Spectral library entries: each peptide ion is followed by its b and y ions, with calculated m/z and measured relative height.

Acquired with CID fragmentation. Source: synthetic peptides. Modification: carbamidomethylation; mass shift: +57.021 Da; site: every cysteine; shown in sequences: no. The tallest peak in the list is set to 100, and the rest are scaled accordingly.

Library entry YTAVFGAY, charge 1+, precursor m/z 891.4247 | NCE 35
[310.140, 2] y3
[336.155, 1] b3
[435.224, 6] b4
[457.208, 24] y4
[556.277, 6] y5
[582.292, 17] b5
[627.314, 6] y6
[639.314, 14] b6
[710.351, 100] b7
[728.361, 11] y7

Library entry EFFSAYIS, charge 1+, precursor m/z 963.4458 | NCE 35
[511.219, 1] b4
[582.256, 8] b5
[687.335, 2] y6
[745.319, 50] b6
[858.403, 100] b7

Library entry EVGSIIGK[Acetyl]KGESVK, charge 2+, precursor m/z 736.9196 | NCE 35
[246.181, 4] y2
[286.140, 3] b3
[333.213, 12] y3
[373.172, 6] b4
[437.753, 3] y8++
[462.256, 5] y4
[477.785, 2] b9++
[486.256, 5] b5
[494.295, 9] y9++
[506.295, 1] b10++
[519.277, 44] y5
[550.837, 8] y10++
[570.817, 10] b11++
[594.353, 12] y11++
[599.340, 7] b6
[614.333, 5] b12++
[622.864, 71] y12++
[647.372, 32] y6
[656.361, 3] b7
[663.867, 12] b13++
[672.398, 24] y13++
[817.478, 18] y7
[826.467, 5] b8
[874.499, 100] y8
[954.562, 8] b9
[987.583, 75] y9
[1011.583, 4] b10
[1100.667, 11] y10
[1140.626, 22] b11
[1187.699, 1] y11
[1227.658, 4] b12
[1244.721, 14] y12
[1326.726, 17] b13

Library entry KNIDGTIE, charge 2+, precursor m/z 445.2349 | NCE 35
[148.060, 35] y1
[243.145, 1] b2
[261.145, 12] y2
[356.229, 6] b3
[371.708, 7] b7++
[419.214, 6] y4
[471.256, 8] b4
[528.278, 1] b5
[534.241, 7] y5
[629.325, 19] b6
[647.325, 1] y6
[742.409, 100] b7

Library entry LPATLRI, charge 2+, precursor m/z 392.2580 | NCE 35
[211.144, 8] b2
[282.181, 2] b3
[326.711, 14] b6++
[335.716, 100] y6++
[383.229, 15] b4
[401.287, 3] y3
[502.335, 7] y4
[573.372, 26] y5
[652.414, 1] b6
[670.425, 9] y6

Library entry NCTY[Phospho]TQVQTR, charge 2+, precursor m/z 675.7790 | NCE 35
[275.081, 25] b2
[276.167, 22] y2
[366.704, 2] y6++
[376.129, 9] b3
[404.225, 72] y3
[488.218, 3] y7++
[503.294, 45] y4
[538.742, 8] y8++
[619.158, 100] b4
[631.352, 64] y5
[720.206, 7] b5
[732.400, 73] y6
[848.264, 11] b6
[947.333, 21] b7
[975.430, 84] y7
[1075.391, 17] b8
[1076.477, 74] y8
[1176.439, 24] b9

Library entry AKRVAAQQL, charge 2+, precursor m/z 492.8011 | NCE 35
[200.139, 7] b2
[228.158, 19] b4++
[260.160, 19] y2
[299.195, 15] b6++
[356.240, 19] b3
[363.224, 19] b7++
[388.219, 4] y3
[427.254, 100] b8++
[455.309, 11] b4
[459.256, 7] y4
[526.346, 33] b5
[597.383, 37] b6
[629.362, 7] y6
[725.442, 85] b7
[785.463, 11] y7